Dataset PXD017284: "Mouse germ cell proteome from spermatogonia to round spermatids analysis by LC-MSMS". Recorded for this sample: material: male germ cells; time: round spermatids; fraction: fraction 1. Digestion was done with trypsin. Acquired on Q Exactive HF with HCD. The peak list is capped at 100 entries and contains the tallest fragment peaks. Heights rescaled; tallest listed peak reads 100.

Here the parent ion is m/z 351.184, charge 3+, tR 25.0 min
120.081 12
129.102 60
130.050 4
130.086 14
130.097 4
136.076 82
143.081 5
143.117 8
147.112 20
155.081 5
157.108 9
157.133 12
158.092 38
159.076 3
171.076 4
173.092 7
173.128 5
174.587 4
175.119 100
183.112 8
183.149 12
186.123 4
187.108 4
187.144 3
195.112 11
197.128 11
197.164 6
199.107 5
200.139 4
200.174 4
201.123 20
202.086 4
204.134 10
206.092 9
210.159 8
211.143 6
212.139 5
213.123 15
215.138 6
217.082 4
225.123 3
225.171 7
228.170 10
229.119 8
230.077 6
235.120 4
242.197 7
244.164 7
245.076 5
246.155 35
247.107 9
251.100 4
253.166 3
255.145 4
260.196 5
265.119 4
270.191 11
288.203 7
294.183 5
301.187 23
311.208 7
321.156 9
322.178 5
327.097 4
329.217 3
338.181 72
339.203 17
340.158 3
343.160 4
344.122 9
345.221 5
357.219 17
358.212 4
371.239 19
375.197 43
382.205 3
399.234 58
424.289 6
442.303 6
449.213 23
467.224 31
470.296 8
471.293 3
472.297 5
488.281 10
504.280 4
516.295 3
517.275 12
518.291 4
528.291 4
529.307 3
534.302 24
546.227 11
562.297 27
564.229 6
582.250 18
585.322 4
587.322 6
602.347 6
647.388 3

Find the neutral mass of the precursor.
The calculation (m/z − 1.00728) × 3 returns 1050.530 Da.

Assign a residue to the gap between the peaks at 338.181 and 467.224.
A difference of 129.043 is observed; it matches glutamate (E), residue mass 129.043.

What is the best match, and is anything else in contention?
KVELDEYR
Conf.: 99%

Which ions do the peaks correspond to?
175.119 = y(1), 338.181 = y(2), 467.224 = y(3), 582.250 = y(4), 228.170 = b(2), 470.296 = b(4), 585.322 = b(5), 157.108 = y(1)-H2O, 158.092 = y(1)-NH3, 321.156 = y(2)-NH3, 449.213 = y(3)-H2O, 210.159 = b(2)-H2O, 211.143 = b(2)-NH3, 339.203 = b(3)-H2O, 200.174 = a(2), 329.217 = a(3), 442.303 = a(4), 136.076 = immonium Y
Probable co-eluting peptide: RIEYIEAR (3+, m/z 350.53): 246.155 = y(2), 270.191 = b(2), 375.197 = y(3), 399.234 = b(3), 488.281 = y(4), 562.297 = b(4)